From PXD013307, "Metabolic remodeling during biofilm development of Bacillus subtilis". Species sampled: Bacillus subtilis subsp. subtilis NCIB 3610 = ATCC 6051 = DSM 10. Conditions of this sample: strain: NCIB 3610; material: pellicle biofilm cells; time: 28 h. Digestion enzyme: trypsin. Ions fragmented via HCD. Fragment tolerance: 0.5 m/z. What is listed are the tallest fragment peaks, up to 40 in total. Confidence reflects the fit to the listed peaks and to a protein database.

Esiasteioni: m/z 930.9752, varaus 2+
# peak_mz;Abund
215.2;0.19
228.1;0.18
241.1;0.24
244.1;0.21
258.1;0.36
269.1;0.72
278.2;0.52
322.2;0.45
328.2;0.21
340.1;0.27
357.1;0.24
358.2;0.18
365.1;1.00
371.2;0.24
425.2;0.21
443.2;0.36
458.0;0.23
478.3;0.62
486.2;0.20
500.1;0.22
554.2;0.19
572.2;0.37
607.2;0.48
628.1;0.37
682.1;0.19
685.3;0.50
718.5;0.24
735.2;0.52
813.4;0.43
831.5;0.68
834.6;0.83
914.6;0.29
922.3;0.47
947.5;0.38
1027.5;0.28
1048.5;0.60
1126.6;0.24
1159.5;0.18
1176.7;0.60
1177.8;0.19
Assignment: HMAC(+57.02)KPAELLSSFLEK
Chance of being right: 90%
Calculated monoisotopic mass: 1859.9274 Da
Precursor mass error: +4.5 ppm
Backbone bonds with an ion: 4 of 15
From protein: Uncharacterized protein YqjN (yqjN, P54551)
Species: Bacillus subtilis
Precursor neutral mass: 1859.936 Da
Fragment matches: 241.1 -> a2, 269.1 -> b2, 322.2 -> b3-H2O, 340.1 -> b3, 371.2 -> y3-H2O, 500.1 -> b4, 628.1 -> b5, 922.3 -> precursor-H2O++